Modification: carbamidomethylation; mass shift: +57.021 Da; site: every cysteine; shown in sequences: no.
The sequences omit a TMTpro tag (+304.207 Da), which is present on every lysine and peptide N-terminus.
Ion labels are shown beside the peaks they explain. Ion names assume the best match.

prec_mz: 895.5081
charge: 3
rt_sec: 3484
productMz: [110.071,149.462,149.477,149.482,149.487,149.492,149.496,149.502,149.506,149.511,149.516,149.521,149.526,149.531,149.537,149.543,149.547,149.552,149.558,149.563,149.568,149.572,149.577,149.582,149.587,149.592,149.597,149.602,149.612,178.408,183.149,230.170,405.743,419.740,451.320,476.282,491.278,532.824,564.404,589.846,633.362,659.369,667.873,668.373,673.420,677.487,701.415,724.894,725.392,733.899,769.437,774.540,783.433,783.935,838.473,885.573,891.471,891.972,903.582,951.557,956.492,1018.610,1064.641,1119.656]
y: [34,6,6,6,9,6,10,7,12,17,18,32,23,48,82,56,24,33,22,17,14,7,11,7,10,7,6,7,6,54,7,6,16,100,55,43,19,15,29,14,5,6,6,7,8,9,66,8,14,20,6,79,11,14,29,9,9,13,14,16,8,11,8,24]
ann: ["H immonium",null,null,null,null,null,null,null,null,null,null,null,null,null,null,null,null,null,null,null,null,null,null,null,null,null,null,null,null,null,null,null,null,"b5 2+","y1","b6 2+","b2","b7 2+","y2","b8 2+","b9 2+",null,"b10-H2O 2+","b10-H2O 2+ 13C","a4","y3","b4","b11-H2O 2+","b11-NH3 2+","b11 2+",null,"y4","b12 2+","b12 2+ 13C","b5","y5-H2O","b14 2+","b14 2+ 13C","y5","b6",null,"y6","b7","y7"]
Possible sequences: {"GEPLHIINSSNVTDEPLLK": "99%"}
Elemental formula: C107[13C]14H200N26[15N]4O37; Theoretical neutral mass: 2683.5042 Da; Precursor mass error: -0.6 ppm; Cleavages seen: 15 of 18; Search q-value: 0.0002; Taxon: Homo sapiens; Observed mass: 2683.502 Da; Order not fixed by the main ion series: G1-E2, P3-L4, S10-N11

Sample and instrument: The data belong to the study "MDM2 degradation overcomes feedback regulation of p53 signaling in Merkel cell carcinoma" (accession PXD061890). The sample under study is from Homo sapiens. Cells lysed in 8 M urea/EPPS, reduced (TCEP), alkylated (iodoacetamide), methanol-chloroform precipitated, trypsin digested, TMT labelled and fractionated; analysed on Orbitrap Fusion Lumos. Digestion of the proteins employed trypsin. Instrument and fragmentation method: Orbitrap Fusion Lumos, HCD.